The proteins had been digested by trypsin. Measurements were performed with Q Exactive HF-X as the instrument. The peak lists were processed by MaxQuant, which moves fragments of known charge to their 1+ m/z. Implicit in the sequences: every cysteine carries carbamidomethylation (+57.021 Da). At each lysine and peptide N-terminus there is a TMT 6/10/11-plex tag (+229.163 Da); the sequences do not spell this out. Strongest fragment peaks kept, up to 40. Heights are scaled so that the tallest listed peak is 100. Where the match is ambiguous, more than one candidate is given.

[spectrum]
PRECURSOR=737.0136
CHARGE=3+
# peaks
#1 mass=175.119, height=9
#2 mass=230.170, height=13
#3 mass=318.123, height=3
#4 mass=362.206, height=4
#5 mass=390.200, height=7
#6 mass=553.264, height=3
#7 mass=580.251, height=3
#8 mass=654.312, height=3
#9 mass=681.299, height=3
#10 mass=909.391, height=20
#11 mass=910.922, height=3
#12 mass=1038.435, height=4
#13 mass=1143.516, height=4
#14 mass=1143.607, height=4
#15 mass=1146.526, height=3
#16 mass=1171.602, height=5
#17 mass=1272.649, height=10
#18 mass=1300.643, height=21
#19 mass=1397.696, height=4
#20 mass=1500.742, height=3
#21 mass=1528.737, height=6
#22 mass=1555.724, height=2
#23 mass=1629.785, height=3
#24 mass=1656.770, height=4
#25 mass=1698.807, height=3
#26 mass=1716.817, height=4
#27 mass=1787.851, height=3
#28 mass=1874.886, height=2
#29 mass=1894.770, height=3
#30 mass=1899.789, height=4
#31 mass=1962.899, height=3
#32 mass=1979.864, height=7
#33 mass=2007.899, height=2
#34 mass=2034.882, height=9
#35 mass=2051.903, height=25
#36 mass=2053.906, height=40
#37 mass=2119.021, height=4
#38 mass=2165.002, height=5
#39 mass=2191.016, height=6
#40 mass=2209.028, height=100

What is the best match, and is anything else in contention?
CYTCKEPMTSASCR
Estimated probability: 0.99
Other possibilities: none found

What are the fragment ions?
2209.03 precursor | 1300.64 b_6 | 909.39 y_8 | 230.17 cleaved tag | 1272.65 a_6 | 175.12 y_1 | 390.20 b_1 | 1528.74 b_8 | 1171.60 b_5 | 1397.70 b_7 | 1656.77 y_12 | 1716.82 b_10 | 362.21 a_1 | 1038.44 y_9 | 1143.61 a_5 | 1787.85 b_11 | 681.30 y_6 | 318.12 y_2-NH3 | 553.26 b_2 | 1629.79 b_9 | 1698.81 b_10-H2O | 1500.74 a_8 | 580.25 y_5 | 654.31 b_3 | 1874.89 b_12 | 1555.72 y_11

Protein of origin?
Secreted Ly-6/uPAR-related protein 1 (SLURP1, P55000), residues 25 to 38.